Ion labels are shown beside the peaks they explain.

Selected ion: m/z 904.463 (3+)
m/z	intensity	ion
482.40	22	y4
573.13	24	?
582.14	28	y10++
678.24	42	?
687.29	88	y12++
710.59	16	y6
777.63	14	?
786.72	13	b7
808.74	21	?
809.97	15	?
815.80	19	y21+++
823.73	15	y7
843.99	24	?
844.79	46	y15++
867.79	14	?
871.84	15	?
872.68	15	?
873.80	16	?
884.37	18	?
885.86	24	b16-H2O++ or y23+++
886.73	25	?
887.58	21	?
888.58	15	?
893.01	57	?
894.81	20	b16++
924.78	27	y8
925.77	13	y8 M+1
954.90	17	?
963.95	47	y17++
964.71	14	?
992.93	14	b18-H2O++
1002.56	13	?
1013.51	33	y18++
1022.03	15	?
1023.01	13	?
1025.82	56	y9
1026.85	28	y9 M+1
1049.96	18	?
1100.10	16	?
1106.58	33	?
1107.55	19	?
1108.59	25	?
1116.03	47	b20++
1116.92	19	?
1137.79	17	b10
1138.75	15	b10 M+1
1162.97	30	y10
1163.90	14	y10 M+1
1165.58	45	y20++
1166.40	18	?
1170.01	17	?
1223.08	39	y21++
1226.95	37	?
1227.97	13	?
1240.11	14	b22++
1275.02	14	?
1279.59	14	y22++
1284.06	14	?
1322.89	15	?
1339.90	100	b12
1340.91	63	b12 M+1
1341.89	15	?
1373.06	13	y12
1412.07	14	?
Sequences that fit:
#1 GPLDNW[Trp->Kynurenin]VTHLSDPLHTTIIDTFSK (prob. 85%)
PTMs: oxidation to kynurenine on W6
Calculated monoisotopic mass: 2710.3602 Da
Share of listed intensity explained: 57%
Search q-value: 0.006
Residues the ladder does not order: G1-P2, N5-W6, T8-H9, S11-D12, P13-L14, I19-D20, T21-F22, S23-K24

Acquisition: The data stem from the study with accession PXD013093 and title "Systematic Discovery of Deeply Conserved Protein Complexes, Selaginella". The biological source of the sample is Selaginella moellendorffii. Experimental condition: run type: fraction series; material: green tissue; extract: native protein extract, size exclusion chromatography; fraction: SEC fraction 20. For digestion, trypsin was used. The mass spectrometer was Orbitrap Fusion Lumos. MS2 resolution: low (0.5 m/z tolerance).